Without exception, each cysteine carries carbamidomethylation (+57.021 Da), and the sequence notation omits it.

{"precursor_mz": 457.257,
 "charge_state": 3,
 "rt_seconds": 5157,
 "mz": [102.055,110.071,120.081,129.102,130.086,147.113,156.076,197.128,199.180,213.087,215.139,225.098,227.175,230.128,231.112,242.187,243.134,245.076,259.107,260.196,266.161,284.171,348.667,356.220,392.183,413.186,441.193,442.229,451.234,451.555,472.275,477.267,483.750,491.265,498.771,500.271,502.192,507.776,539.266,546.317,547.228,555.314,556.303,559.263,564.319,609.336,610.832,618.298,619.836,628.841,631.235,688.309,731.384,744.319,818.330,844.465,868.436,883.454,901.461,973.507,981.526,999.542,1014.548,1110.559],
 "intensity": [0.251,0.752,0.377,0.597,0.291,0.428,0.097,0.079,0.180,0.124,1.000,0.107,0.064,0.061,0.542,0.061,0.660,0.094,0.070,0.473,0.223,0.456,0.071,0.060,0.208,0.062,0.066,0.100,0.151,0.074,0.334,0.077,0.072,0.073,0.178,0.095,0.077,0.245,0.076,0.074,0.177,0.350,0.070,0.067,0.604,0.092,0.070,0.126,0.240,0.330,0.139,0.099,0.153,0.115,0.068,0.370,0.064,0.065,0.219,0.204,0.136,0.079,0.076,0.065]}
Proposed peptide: LELLAQRFDHK 0.99
Calculated monoisotopic mass: 1368.7514 Da; Backbone bonds with an ion: 6 of 10; Species: Homo sapiens; Precursor neutral mass: 1368.749 Da
Identified fragments: [(147.113, "y1"), (284.171, "y2"), (901.461, "y7"), (451.234, "y7^2+"), (1014.548, "y8"), (507.776, "y8^2+"), (564.319, "y9^2+"), (628.841, "y10^2+"), (243.134, "b2"), (356.220, "b3"), (129.102, "y1-18"), (130.086, "y1-17"), (266.161, "y2-18"), (883.454, "y7-18"), (442.229, "y7-18^2+"), (498.771, "y8-18^2+"), (555.314, "y9-18^2+"), (619.836, "y10-18^2+"), (215.139, "a2"), (199.180, "LL-28 internal"), (227.175, "LL internal"), (102.055, "immonium E"), (110.071, "immonium H"), (120.081, "immonium F")]

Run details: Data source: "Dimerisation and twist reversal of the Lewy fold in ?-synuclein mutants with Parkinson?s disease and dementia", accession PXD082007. Species of origin: Homo sapiens. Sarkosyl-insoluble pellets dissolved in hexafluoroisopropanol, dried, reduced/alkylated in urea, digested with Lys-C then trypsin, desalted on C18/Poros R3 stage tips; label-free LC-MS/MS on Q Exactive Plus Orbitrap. The digesting enzyme was trypsin. Ions fragmented via HCD.